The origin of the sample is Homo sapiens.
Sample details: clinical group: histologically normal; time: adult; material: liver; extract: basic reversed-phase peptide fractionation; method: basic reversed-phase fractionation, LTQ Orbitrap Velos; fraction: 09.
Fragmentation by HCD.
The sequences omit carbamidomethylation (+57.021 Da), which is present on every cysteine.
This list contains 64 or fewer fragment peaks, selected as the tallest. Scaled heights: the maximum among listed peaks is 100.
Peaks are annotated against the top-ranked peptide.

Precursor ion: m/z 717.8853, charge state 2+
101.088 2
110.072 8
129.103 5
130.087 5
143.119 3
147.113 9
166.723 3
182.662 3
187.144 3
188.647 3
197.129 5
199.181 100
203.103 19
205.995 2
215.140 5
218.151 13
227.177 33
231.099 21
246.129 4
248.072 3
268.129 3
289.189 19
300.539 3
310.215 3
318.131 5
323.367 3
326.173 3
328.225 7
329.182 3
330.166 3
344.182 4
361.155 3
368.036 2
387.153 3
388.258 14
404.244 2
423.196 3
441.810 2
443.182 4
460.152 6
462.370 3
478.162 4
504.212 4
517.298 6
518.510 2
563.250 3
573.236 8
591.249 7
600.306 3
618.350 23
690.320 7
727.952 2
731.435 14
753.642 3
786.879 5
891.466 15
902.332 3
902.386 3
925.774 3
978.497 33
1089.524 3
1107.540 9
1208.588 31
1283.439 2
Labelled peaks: 147.113 [y1 +K] | 218.151 [y2 +A] | 289.189 [y3 +A] | 388.258 [y4 +V] | 517.298 [y5 +E] | 618.350 [y6 +T] | 731.435 [y7 +I] | 891.466 [y8 +C] | 978.497 [y9 +S] | 1107.540 [y10 +E] | 1208.588 [y11 +T] | 227.177 [b2 +LI] | 328.225 [b3 +T] | 129.103 [y1-H2O] | 130.087 [y1-NH3] | 1089.524 [y10-H2O] | 310.215 [b3-H2O] | 199.181 [a2] | 187.144 [internal IT-CO] | 197.129 [internal IT-H2O] | 203.103 [internal TE-CO] | 215.140 [internal IT] | 231.099 [internal TE] | 248.072 [internal SC] | 318.131 [internal TES] | 326.173 [internal ITE-H2O] | 330.166 [internal TEV] | 344.182 [internal ITE] | 361.155 [internal SCI] | 478.162 [internal TESC] | 504.212 [internal CITE]
Call: LITESCITEVAAK [99%]
Modified residues: only the fixed ones | Calculated mass: 1433.7436 Da | Explained intensity: 79% | Organism: Homo sapiens | Precursor neutral mass: 1433.756 Da